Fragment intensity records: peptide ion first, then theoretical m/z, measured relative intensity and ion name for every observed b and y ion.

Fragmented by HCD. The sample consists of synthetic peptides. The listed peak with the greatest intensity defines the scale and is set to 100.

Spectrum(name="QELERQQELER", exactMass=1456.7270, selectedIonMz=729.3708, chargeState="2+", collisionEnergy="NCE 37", ms2=[(1283.623, 25, "b10"), (1200.633, 2, "y9"), (1154.580, 8, "b9"), (1041.496, 26, "b8"), (958.506, 3, "y7"), (912.453, 8, "b7"), (802.405, 32, "y6"), (784.395, 19, "b6"), (674.347, 17, "y5"), (665.341, 5, "y10++"), (656.336, 18, "b5"), (600.820, 47, "y9++"), (546.288, 12, "y4"), (544.278, 4, "y8++"), (521.252, 3, "b8++"), (500.235, 4, "b4"), (479.757, 37, "y7++"), (417.246, 33, "y3"), (392.701, 4, "b6++"), (371.193, 10, "b3"), (304.162, 10, "y2"), (258.108, 25, "b2"), (175.119, 100, "y1")])

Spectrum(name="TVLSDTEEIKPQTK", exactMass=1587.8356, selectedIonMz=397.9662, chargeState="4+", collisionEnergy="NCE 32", ms2=[(843.493, 18, "y7"), (714.451, 18, "y6"), (601.367, 30, "y5"), (486.772, 4, "y8++"), (473.272, 100, "y4"), (422.250, 6, "y7++"), (248.160, 24, "y2"), (237.140, 4, "y4++"), (201.123, 42, "b2"), (147.113, 37, "y1")])

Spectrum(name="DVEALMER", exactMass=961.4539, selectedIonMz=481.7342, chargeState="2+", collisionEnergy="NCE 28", ms2=[(748.366, 100, "y6"), (619.323, 47, "y5"), (548.286, 26, "y4"), (528.266, 1, "b5"), (435.202, 24, "y3"), (424.221, 1, "y7++"), (415.182, 8, "b4"), (374.687, 1, "y6++"), (344.145, 13, "b3"), (304.162, 10, "y2"), (274.647, 3, "y4++"), (215.103, 38, "b2"), (175.119, 6, "y1")])

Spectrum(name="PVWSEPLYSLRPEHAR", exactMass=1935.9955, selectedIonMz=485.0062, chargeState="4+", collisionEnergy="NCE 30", ms2=[(809.419, 2, "b7"), (777.905, 3, "y13++"), (777.901, 3, "b13++"), (696.335, 7, "b6"), (669.867, 21, "y11++"), (621.341, 20, "y10++"), (609.310, 5, "y5"), (599.282, 26, "b5"), (564.799, 100, "y9++"), (483.267, 47, "y8++"), (470.240, 7, "b4"), (446.914, 14, "y11+++"), (439.751, 7, "y7++"), (383.215, 8, "y3"), (383.209, 8, "y6++"), (383.208, 8, "b3"), (376.868, 3, "y9+++"), (197.128, 6, "b2"), (175.119, 4, "y1")])

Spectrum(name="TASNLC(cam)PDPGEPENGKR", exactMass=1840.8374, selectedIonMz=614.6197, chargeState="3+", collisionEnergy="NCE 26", ms2=[(1355.601, 1, "y12"), (1195.570, 16, "y11"), (1142.478, 2, "b11"), (1098.517, 2, "y10"), (1013.436, 1, "b10"), (983.490, 41, "y9"), (886.438, 5, "y8"), (870.902, 3, "y16++"), (859.361, 5, "b8"), (835.384, 51, "y15++"), (829.416, 3, "y7"), (791.868, 11, "y14++"), (734.846, 18, "y13++"), (700.374, 53, "y6"), (678.304, 82, "y12++"), (647.282, 9, "b6"), (603.321, 2, "y5"), (598.289, 85, "y11++"), (549.762, 8, "y10++"), (492.249, 100, "y9++"), (487.251, 16, "b5"), (474.278, 5, "y4"), (443.723, 1, "y8++"), (415.212, 1, "y7++"), (374.167, 7, "b4"), (360.235, 2, "y3"), (350.690, 37, "y6++"), (303.214, 1, "y2"), (260.124, 6, "b3"), (175.119, 5, "y1"), (173.092, 39, "b2")])

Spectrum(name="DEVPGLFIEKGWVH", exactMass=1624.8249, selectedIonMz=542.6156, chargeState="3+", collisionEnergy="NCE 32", ms2=[(1185.641, 3, "y10"), (1128.620, 7, "y9"), (1015.536, 9, "y8"), (868.468, 10, "y7"), (755.383, 10, "y6"), (691.385, 9, "y12++"), (641.851, 89, "y11++"), (626.341, 7, "y5"), (593.324, 12, "y10++"), (564.814, 6, "y9++"), (508.272, 6, "y8++"), (498.246, 8, "y4"), (441.224, 2, "y3"), (434.737, 1, "y7++"), (344.145, 7, "b3"), (313.674, 1, "y5++"), (255.145, 7, "y2"), (245.077, 100, "b2"), (156.077, 48, "y1")])

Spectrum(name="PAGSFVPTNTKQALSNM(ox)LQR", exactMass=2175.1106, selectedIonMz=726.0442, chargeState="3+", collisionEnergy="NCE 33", ms2=[(1076.552, 39, "y9"), (1004.518, 24, "y18++"), (948.493, 39, "y8"), (877.456, 36, "y7"), (858.957, 16, "y15++"), (809.422, 100, "y14++"), (764.372, 36, "y6"), (677.340, 20, "y5"), (653.351, 12, "y11++"), (559.287, 36, "b6"), (460.219, 45, "b5"), (313.151, 46, "b4"), (226.119, 58, "b3"), (175.119, 54, "y1"), (169.097, 73, "b2")])

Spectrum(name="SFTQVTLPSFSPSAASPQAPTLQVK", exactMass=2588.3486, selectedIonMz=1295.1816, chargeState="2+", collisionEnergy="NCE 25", ms2=[(1926.033, 5, "y19"), (1904.939, 2, "b19"), (1812.949, 100, "y18"), (1715.896, 4, "y17"), (1628.864, 5, "y16"), (1608.790, 4, "b16"), (1521.758, 2, "b15"), (1481.796, 26, "y15"), (1450.721, 1, "b14"), (1394.764, 41, "y14"), (1195.599, 7, "b11"), (1139.642, 10, "y11"), (1127.608, 1, "y22++"), (1108.567, 5, "b10"), (1068.605, 18, "y10"), (1063.578, 2, "y21++"), (1014.044, 4, "y20++"), (981.573, 46, "y9"), (963.520, 9, "y19++"), (961.499, 2, "b9"), (906.978, 26, "y18++"), (884.520, 1, "y8"), (874.467, 3, "b8"), (858.452, 1, "y17++"), (777.414, 57, "b7"), (756.461, 12, "y7"), (741.402, 39, "y15++"), (685.424, 45, "y6"), (664.330, 30, "b6"), (649.359, 2, "y13++"), (563.282, 32, "b5"), (487.324, 3, "y4"), (464.214, 15, "b4"), (374.240, 10, "y3"), (336.155, 3, "b3"), (246.181, 4, "y2"), (235.108, 4, "b2"), (147.113, 1, "y1")])

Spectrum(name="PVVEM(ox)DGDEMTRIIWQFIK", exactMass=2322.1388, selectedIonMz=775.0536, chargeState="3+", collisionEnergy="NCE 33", ms2=[(1064.016, 2, "y17++"), (1014.482, 5, "y16++"), (947.571, 2, "y7"), (876.443, 6, "y14++"), (834.487, 2, "y6"), (818.929, 6, "y13++"), (801.879, 5, "b14++"), (745.337, 3, "b13++"), (732.905, 2, "y11++"), (721.403, 9, "y5"), (572.275, 2, "b5"), (535.324, 6, "y4"), (425.239, 10, "b4"), (407.265, 14, "y3"), (296.197, 25, "b3"), (260.197, 22, "y2"), (197.128, 100, "b2"), (147.113, 29, "y1")])

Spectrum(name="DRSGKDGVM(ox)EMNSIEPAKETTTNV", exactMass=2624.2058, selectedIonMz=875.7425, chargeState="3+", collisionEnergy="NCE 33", ms2=[(1091.479, 15, "b10"), (1089.542, 27, "y10"), (981.456, 11, "b18++"), (962.436, 17, "b9"), (960.500, 100, "y9"), (917.409, 29, "b17++"), (833.364, 47, "b15++"), (815.401, 47, "b8"), (792.410, 17, "y7"), (768.843, 12, "b14++"), (716.332, 13, "b7"), (712.301, 38, "b13++"), (668.785, 40, "b12++"), (659.311, 69, "b6"), (611.763, 22, "b11++"), (546.243, 36, "b10++"), (544.284, 26, "b5"), (333.177, 14, "y3"), (232.129, 41, "y2"), (118.086, 8, "y1")])

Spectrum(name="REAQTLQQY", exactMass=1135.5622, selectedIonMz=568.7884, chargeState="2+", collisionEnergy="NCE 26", ms2=[(955.496, 23, "b8"), (827.437, 100, "b7"), (699.378, 88, "b6"), (586.294, 36, "b5"), (551.282, 2, "y4"), (485.247, 18, "b4"), (478.251, 17, "b8++"), (438.198, 7, "y3"), (414.222, 10, "b7++"), (350.193, 12, "b6++"), (310.140, 23, "y2"), (293.651, 6, "b5++"), (182.081, 34, "y1")])

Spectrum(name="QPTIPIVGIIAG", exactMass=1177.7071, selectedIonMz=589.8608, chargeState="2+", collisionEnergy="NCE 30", ms2=[(1032.645, 6, "b10"), (919.561, 72, "b9"), (806.477, 100, "b8"), (650.387, 12, "b6"), (440.250, 17, "b4"), (260.160, 14, "y3"), (226.119, 5, "b2"), (147.076, 25, "y2")])